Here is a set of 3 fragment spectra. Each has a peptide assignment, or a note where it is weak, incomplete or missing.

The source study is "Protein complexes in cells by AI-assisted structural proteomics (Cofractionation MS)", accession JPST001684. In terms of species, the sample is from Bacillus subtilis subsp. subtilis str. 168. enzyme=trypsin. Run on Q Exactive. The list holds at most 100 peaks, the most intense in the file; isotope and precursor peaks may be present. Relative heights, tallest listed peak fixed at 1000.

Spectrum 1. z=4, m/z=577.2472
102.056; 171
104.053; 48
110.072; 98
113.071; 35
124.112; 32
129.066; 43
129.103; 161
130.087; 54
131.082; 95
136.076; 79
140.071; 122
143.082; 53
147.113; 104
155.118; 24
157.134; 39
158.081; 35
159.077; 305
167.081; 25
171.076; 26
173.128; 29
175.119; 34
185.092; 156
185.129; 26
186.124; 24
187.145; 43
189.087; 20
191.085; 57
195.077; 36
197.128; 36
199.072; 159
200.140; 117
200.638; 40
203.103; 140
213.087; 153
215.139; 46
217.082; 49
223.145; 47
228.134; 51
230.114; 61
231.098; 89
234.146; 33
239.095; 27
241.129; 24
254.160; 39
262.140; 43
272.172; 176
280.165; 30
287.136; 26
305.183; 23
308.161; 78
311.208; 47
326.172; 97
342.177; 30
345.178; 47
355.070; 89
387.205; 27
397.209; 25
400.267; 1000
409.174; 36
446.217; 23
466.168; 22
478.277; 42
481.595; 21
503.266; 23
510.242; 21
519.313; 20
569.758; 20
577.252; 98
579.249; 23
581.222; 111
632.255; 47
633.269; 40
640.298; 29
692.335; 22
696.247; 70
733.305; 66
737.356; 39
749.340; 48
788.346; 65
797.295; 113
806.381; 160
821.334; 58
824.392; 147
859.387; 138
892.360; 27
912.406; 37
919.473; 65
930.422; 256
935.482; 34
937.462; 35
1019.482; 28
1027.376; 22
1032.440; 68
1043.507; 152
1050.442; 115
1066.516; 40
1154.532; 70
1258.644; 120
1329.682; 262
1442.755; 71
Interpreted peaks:
147.113	y(1)
262.140	y(2)
409.174	y(3)
581.222	y(5)
696.247	y(6)
797.295	y(7)
1027.376	y(9)
159.077	b(2)
230.114	b(3)
287.136	b(4)
129.103	y(1)-H2O
130.087	y(1)-NH3
345.178	y(3)-CH4SO
632.255	y(6)-CH4SO
131.082	a(2)
102.056	imm E
104.053	imm M
Proposed peptide: TGAGMMDC[+71.0371]KKALTETDGDM[+15.9949]DK with an M+1 precursor
Confidence in the match: 90%
Other possibilities: nothing close
Precursor neutral mass: 2304.960 Da (M+1 peak)

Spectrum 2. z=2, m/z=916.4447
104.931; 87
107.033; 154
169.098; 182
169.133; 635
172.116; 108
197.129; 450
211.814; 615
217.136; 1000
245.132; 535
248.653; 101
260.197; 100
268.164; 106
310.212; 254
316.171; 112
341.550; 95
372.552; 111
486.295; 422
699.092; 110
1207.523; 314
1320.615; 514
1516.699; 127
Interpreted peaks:
1207.523	y(10)
1320.615	y(11)
1516.699	y(13)
245.132	b(2)
316.171	b(3)
217.136	a(2)
169.098	internal-AP
169.133	internal-PV-CO
197.129	internal-PV
310.212	internal-PVL
Proposed peptide: MIAPVLEELDQE[Methyl]MGDK
Confidence in the match: 10%
Other possibilities: MIAPVLEE[Methyl]LDQEMGDK (prob. 10%); MIAPVLE[Methyl]ELDQEMGDK (prob. 10%); MIAPVLEELDQEMGD[Methyl]K (prob. 5%); something unlisted (prob. 65%)
Localization is not certain.
Precursor neutral mass: 1830.875 Da

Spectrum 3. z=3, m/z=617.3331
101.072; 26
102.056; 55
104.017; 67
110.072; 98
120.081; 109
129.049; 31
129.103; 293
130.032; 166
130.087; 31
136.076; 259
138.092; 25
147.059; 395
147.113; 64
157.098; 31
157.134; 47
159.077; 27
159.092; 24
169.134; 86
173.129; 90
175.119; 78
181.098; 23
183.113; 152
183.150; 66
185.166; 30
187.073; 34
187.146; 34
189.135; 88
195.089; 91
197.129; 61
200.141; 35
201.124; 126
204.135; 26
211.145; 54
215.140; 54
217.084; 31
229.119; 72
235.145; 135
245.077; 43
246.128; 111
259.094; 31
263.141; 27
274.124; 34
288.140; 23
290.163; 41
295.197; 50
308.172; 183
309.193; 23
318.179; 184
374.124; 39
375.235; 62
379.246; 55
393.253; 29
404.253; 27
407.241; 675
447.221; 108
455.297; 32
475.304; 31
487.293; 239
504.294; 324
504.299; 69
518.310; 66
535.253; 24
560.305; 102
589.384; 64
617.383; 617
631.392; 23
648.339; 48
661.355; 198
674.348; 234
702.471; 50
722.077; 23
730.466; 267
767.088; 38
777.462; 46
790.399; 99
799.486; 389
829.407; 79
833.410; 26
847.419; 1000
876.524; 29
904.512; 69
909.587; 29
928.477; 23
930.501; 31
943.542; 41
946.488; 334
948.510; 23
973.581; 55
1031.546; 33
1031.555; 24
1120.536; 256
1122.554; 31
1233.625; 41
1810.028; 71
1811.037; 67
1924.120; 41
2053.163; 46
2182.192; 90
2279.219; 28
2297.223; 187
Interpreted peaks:
175.119	y(1)
318.179	y(2)
447.221	y(3)
560.305	y(4)
661.355	y(5)
790.399	y(6)
847.419	y(7)
946.488	y(8)
1120.536	y(9)
1233.625	y(10)
195.089	b(2)
308.172	b(3)
407.241	b(4)
504.294	b(5)
309.193	b(6)++
730.466	b(7)
904.512	b(8)
829.407	y(7)-H2O
928.477	y(8)-H2O
290.163	b(3)-H2O
379.246	a(4)
702.471	a(7)
129.103	internal-VG-CO
157.098	internal-VG
159.077	internal-GE-CO
169.134	internal-VP-CO
183.150	internal-PI-CO
187.073	internal-GE
187.146	internal-TL-CO
197.129	internal-VP
211.145	internal-PI
215.140	internal-TL
246.128	internal-C[+71.0371]V-CO
274.124	internal-C[+71.0371]V
288.140	internal-IC[+71.0371]
102.056	imm E
110.072	imm H
Proposed peptide: HGIVPIIC[+71.0371]VGETLEE[+14.0157]R
Confidence in the match: 35%
Other possibilities: something unlisted (prob. 65%)
Precursor neutral mass: 1848.977 Da